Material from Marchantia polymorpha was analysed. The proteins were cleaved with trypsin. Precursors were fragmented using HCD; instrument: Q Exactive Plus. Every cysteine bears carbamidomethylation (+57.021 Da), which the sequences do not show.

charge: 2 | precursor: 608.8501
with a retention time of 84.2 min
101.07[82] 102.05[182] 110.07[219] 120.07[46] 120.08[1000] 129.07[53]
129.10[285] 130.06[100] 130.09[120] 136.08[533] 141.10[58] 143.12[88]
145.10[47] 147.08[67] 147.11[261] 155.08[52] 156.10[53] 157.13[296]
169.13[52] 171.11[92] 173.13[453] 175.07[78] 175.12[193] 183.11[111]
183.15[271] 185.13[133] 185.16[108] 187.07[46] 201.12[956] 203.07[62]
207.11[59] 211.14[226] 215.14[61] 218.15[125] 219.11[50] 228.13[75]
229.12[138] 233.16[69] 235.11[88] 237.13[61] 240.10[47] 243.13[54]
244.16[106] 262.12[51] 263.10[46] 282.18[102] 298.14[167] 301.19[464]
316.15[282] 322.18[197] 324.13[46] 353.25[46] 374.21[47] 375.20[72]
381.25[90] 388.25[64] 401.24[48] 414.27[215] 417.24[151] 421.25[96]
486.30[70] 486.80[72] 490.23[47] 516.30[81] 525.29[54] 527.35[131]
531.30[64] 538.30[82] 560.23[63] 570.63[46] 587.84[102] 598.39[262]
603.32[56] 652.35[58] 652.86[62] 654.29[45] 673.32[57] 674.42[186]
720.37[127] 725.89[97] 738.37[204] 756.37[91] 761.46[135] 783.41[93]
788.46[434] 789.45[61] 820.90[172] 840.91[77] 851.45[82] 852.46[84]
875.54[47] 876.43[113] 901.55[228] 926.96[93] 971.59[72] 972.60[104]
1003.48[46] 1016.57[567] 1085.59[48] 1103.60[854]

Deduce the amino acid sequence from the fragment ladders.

In neutral form, the 2+ precursor at m/z 608.8501 has a mass of 1215.686 Da.

From a start of water plus a proton (19.018), the y ions read from the C-terminal end:
y1 147.11: +128.09 = K
y2 244.16: +97.05 = P
y3 301.19: +57.03 = G
y4 414.27: +113.08 = L/I
y5 527.35: +113.08 = L/I
y6 674.42: +147.07 = F
y7 788.46: +114.04 = N
y8 901.55: +113.09 = L/I
y9 1016.57: +115.02 = D
y10 1103.60: +87.03 = S
Between the last y ion and the whole peptide (MH+): 113.09 = L/I

In the b series, reading runs from the N-terminus and begins at a proton (1.007):
b2 201.12: +200.11 = tentatively L/I + S, or T + V, order unknown
b3 316.15: +115.03 = D

With a calculated mass of 1215.686 Da, ISDLNFLIGPK is the matched peptide. The masses do not tell L from I, so that choice is not read from the ladders.

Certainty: 0.99
Peak identities:
  120.08 imm F
  129.10 y1-H2O
  130.09 y1-NH3
  143.12 int. IG-CO
  147.11 y1
  155.08 int. GP
  171.11 int. IG
  173.13 a2
  175.07 int. SD-CO
  183.11 b2-H2O
  201.12 b2
  203.07 int. SD
  228.13 int. LN
  229.12 int. DL
  244.16 y2
  262.12 int. NF
  298.14 b3-H2O
  301.19 y3
  316.15 b3
  381.25 int. LIGP
  414.27 y4
  490.23 int. DLNF
  527.35 y5
  673.32 b6-NH3
  674.42 y6
  788.46 y7
  901.55 y8
  1016.57 y9
  1085.59 y10-H2O
  1103.60 y10